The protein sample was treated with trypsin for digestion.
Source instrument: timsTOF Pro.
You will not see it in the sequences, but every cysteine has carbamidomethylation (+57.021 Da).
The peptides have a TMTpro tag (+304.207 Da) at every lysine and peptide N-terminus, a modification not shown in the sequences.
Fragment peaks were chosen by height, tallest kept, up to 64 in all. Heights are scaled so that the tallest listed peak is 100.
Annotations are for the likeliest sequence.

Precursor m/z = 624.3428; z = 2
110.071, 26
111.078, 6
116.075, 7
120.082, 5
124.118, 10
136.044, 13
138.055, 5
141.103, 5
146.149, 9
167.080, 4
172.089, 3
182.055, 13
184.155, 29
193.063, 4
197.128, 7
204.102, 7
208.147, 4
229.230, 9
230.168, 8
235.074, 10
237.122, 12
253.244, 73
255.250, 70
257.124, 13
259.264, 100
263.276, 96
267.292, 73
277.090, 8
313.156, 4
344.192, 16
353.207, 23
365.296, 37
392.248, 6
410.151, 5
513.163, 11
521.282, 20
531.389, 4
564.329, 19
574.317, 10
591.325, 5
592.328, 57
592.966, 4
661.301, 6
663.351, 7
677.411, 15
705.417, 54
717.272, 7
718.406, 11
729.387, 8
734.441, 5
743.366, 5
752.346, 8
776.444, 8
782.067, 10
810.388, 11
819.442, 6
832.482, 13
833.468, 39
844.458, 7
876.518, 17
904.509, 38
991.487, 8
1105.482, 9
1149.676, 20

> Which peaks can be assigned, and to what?
392.248 b1+ +S | 521.282 b2+ +E | 592.328 b3+ +A | 705.417 b4+ +L | 776.444 b5+ +A | 833.468 b6+ +G | 904.509 b7+ +A | 574.317 b3-H2O+ | 564.329 a3+ | 876.518 a7+

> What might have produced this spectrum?
SEALAGAPLD
Chance of being right: 99%
Could also be: none in contention

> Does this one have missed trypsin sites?
Count: 0.

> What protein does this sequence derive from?
Glucagon receptor (H671_7g18347, A0A061HWS1), residues 24 to 33; it is shared, with other genes numbering 1.